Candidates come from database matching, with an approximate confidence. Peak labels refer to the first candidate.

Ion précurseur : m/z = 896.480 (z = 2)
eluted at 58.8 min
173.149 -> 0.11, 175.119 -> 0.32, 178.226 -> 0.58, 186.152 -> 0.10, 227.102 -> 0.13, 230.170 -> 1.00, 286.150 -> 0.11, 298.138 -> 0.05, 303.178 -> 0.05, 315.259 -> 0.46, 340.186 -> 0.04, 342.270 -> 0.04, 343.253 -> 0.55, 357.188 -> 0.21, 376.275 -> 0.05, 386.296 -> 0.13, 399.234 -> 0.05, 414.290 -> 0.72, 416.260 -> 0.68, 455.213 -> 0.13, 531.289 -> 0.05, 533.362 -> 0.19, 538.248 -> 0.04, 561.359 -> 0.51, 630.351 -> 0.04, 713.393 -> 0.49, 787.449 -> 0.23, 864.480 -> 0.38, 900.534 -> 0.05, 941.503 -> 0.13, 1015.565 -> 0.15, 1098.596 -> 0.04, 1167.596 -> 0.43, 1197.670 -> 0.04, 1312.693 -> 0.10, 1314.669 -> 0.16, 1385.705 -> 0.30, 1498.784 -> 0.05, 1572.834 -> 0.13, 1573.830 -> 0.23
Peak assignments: 175.119 y1+ | 227.102 internal PE | 230.170 cleaved tag | 286.150 y2-NH3+ | 303.178 y2+ | 315.259 a1+ | 340.186 internal PEL | 343.253 b1+ | 386.296 a2+ | 399.234 y3-NH3+ | 414.290 b2+ | 416.260 y3+ | 455.213 internal PELD | 531.289 y4+ | 533.362 a3+ | 561.359 b3+ | 630.351 y5+ | 713.393 y6-CH4SO+ | 787.449 b5+ | 864.480 precursor-CH4SO++ | 900.534 b6+ | 941.503 y8-CH4SO+ | 1015.565 b7+ | 1098.596 b8-CH4SO+ | 1167.596 y10-CH4SO+ | 1197.670 b9-CH4SO+ | 1312.693 b10-CH4SO+ | 1314.669 y11-CH4SO+ | 1385.705 y12-CH4SO+
Plausible peptides:
1. (tmt)-IAFPELDM(ox)VDLQR, probability 99%
Modified residues: a TMT 6/10/11-plex tag on the N-terminus and oxidation on M8
Elemental formula: C77[13C]4H131N18[15N]O24S
Matched intensity: 83%
Bond coverage: 11 of 12
Order taken from the database: P4-E5

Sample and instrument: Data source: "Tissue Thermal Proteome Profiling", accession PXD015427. Source species: Rattus norvegicus. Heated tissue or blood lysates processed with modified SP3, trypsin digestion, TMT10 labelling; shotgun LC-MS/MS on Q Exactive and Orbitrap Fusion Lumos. Digestion enzyme: trypsin. Ion dissociation was performed by HCD.